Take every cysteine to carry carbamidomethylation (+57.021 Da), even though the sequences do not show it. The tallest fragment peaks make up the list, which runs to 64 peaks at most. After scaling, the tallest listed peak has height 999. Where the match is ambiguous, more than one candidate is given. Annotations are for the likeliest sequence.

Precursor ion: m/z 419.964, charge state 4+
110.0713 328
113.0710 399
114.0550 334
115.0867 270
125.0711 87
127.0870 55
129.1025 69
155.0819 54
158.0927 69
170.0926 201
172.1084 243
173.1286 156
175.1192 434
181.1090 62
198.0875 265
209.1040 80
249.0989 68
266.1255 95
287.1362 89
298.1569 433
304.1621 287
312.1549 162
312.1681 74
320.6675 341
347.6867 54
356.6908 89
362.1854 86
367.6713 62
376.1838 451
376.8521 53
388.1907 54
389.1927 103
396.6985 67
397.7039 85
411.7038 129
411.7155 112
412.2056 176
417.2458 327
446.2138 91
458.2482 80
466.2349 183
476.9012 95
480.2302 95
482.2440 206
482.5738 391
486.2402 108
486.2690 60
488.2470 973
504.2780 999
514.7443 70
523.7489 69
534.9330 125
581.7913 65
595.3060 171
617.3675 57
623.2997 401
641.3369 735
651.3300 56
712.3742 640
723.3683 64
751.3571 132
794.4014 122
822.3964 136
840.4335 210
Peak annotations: 175.1192 = y1 +R, 304.1621 = y2 +E, 417.2458 = y3 +L, 504.2780 = y4 +S, 641.3369 = y5 +H, 712.3742 = y6 +A, 356.6908 = y6++, 840.4335 = y7 +Q, 158.0927 = y1-NH3, 287.1362 = y2-NH3, 486.2690 = y4-H2O, 312.1681 = y5-H2O++, 347.6867 = y6-H2O++, 411.7155 = y7-H2O++, 412.2056 = y7-NH3++, 651.3300 = y11-H2O++, 480.2302 = RGQ(+0.98)H internal, 110.0713 = Imm-H
Best candidate: GRGSRGQ(+0.98)HQAHSLER
Reliability: fair, 70%
Alternative assignments: GRGSRGQHQAHSLER picked at isotope +1 (speculative, 15%); GR(+0.98)GSRGQHQAHSLER (speculative, 10%); GRGSRGQHQ(+0.98)AHSLER (speculative, 5%)
From protein: Myelin proteolipid protein (PLP1, P60201); Residues: 123-137; Neutral mass: 1675.827 Da

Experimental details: Origin (species): Homo sapiens. Sample details: clinical group: histologically normal; time: adult; material: frontal cortex; extract: basic reversed-phase peptide fractionation; method: basic reversed-phase fractionation, LTQ Orbitrap Elite; fraction: 12. Enzyme used for proteolysis: trypsin. The peptide ions were fragmented by HCD.